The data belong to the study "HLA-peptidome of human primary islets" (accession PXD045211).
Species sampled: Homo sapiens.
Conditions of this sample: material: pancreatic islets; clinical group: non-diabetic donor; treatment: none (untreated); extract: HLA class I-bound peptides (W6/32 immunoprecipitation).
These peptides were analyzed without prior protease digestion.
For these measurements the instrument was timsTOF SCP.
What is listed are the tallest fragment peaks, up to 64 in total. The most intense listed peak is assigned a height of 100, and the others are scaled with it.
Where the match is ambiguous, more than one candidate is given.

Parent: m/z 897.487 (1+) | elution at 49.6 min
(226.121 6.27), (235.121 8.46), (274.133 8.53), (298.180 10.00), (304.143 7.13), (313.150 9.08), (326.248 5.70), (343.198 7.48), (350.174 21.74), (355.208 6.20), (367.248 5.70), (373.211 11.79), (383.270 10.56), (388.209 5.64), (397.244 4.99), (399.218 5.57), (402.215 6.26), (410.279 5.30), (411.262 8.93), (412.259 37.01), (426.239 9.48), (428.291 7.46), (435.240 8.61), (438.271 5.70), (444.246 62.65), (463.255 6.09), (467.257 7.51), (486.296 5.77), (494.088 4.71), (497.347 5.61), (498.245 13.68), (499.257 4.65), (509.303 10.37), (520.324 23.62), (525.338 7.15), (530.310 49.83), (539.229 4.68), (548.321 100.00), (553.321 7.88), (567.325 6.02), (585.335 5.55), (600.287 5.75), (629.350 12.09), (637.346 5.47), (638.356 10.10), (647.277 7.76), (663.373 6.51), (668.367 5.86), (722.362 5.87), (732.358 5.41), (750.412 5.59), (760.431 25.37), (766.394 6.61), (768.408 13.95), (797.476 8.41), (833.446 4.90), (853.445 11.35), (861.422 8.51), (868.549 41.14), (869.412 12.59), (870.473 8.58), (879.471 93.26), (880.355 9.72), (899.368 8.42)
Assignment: HPSLLPSF
ID confidence: near certain, 98%
Alternative assignments: -
Mods: none | Monoisotopic mass: 896.4756 Da | Share of listed intensity explained: 42% | Bond coverage: 4 of 7 | Protein match: Trifunctional purine biosynthetic protein adenosine-3 (GART, P22102) | Protein positions: 915-922 | Species: Homo sapiens | Measured neutral mass: 896.480 Da | Order not shown by the fragments: S3-L4, P6-F8
Matched peaks:
548.321 b5
879.471 prec-H2O
530.310 b5-H2O
760.431 y7
520.324 a5
350.174 y3
298.180 PSL internal
411.262 PSLL internal
435.240 b4
235.121 b2
663.373 y6
463.255 y4